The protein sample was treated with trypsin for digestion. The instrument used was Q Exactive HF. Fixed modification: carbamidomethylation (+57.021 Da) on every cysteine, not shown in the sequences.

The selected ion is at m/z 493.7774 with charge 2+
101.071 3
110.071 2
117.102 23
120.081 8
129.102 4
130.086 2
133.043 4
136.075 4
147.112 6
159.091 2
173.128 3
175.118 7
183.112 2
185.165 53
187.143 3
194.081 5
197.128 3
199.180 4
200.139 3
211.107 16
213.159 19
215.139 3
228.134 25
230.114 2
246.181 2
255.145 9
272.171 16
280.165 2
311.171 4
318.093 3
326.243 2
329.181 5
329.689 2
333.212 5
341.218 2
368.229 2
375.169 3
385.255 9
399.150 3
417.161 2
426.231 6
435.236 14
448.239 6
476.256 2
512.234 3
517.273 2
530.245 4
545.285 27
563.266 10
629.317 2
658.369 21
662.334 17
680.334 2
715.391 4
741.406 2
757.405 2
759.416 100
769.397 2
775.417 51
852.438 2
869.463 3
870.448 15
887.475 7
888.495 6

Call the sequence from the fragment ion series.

Precursor record: m/z 493.7774 | charge 2+ | neutral mass 985.540 Da.

Start at 19.018 (water plus a proton) and follow the y series from the C-terminus:
y1 175.118: +156.100 = R
y2 272.171: +97.053 = P
y3 385.255: +113.084 = L/I
y4 545.285: +160.030 = C(+57.02)
y5 658.369: +113.084 = L/I
y6 759.416: +101.047 = T
y7 887.475: +128.059 = Q
The last y ion falls 99.07 short of MH+, which corresponds to V

b-ion ladder, read starting at the N-terminus, from a single proton (1.007):
b2 228.134: +227.127 = a gap, perhaps A + R, or L/I + N, or Q + V
b3 329.181: +101.047 = T

The matched peptide is VQTLCLPR, calculated mass 985.538 Da. The ladders do not distinguish L from I.

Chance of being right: 99%
Identified fragments: y6 759.416, y4 545.285, b2 228.134, y5 658.369, y2 272.171, b2-NH3 211.107, y7-NH3 870.448, y7-H2O(2+) 435.236, y2-NH3 255.145, y3 385.255, y7 887.475, y1 175.118, b3 329.181, imm C(cam) 133.043, b3-H2O 311.171, internal TL-H2O 197.128, a2 200.139, y7-H2O 869.463, internal TL-CO 187.143, imm Q 101.071, internal TL 215.139, internal TLC 375.169, y6-H2O 741.406, y5(2+) 329.689, y3-NH3 368.229, internal QT 230.114
Probable co-eluting peptide: VILVDDSVK, charge 2, m/z 494.29; its peaks: y1 147.112, b2 213.159, y2 246.181, b3 326.243, y3 333.212, y4 448.239, y5 563.266, y6 662.334, y7 775.417